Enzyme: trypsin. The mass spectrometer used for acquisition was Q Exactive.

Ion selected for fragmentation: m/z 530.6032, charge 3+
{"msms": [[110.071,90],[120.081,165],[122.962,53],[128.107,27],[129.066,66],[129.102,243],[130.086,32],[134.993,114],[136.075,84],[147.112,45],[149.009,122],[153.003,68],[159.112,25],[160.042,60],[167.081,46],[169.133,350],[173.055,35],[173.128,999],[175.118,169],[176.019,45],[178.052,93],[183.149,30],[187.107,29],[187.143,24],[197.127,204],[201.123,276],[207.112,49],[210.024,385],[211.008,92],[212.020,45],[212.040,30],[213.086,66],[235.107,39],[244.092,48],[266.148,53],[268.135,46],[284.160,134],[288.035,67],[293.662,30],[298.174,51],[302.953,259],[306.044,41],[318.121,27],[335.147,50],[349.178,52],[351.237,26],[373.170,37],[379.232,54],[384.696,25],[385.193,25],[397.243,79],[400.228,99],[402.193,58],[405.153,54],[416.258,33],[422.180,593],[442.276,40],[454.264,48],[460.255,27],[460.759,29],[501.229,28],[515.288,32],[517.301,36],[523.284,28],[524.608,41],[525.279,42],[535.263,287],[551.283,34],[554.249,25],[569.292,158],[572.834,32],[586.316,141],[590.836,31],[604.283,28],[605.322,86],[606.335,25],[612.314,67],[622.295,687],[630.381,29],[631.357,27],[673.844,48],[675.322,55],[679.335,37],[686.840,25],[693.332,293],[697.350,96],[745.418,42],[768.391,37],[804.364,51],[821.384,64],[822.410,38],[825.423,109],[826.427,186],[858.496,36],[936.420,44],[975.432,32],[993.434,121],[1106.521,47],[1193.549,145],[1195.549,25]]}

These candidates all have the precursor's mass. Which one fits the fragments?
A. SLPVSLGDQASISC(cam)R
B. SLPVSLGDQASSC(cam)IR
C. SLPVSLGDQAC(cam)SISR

It's A: SLPVSLGDQASISC(cam)R. Matched b and y ions per candidate: 15 for A, 13 for B and 11 for C.

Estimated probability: 99%
Identified fragments:
159.112,internal VS-CO
169.133,internal PV-CO
173.055,internal GD
173.128,a2+
175.118,y1+
187.107,internal VS
197.127,internal PV
201.123,b2+
244.092,internal DQ
266.148,internal PVS-H2O
268.135,y4++
284.160,internal PVS
298.174,b3+
318.121,y2-NH3+
335.147,y2+
373.170,internal SLGD
379.232,b4-H2O+
397.243,b4+
402.193,y7-H2O++
405.153,y3-NH3+
422.180,y3+
454.264,internal PVSLG
535.263,y4+
569.292,internal PVSLGD
604.283,y5-H2O+
622.295,y5+
675.322,y6-H2O+
693.332,y6+
804.364,y7-NH3+
821.384,y7+
936.420,y8+
975.432,y9-H2O+
993.434,y9+
1106.521,y10+
1193.549,y11+